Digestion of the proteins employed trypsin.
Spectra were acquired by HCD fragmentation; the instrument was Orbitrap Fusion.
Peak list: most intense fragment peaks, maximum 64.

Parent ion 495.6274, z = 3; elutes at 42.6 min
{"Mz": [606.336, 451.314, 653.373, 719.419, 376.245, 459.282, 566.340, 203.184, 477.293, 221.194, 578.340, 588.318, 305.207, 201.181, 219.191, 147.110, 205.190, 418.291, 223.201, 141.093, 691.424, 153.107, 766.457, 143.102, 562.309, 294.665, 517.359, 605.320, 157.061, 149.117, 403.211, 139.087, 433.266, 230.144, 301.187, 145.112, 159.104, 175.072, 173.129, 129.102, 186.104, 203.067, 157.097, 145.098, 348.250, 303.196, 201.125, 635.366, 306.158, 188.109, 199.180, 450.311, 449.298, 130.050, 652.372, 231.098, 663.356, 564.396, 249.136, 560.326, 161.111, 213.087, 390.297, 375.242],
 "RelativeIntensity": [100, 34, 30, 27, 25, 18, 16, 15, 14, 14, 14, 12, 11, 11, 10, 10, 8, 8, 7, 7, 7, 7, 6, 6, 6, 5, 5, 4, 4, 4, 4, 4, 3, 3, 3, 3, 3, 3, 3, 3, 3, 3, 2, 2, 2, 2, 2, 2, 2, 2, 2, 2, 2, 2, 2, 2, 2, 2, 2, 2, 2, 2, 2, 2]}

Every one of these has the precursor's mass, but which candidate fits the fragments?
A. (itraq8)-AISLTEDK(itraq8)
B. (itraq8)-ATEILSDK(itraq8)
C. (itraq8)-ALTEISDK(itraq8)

B, sequence (itraq8)-ATEILSDK(itraq8). How many b and y ions match? 3 for A, 8 for B and 6 for C.

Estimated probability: 99%
What each peak is: 175.072 -> int SD-CO | 203.067 -> int SD | 213.087 -> int TE-H2O | 231.098 -> int TE | 348.250 -> a1 | 376.245 -> b1 | 449.298 -> a2 | 451.314 -> y1 | 459.282 -> b2-H2O | 477.293 -> b2 | 566.340 -> y2 | 578.340 -> a3 | 588.318 -> b3-H2O | 606.336 -> b3 | 635.366 -> y3-H2O | 653.373 -> y3 | 691.424 -> a4 | 719.419 -> b4 | 766.457 -> y4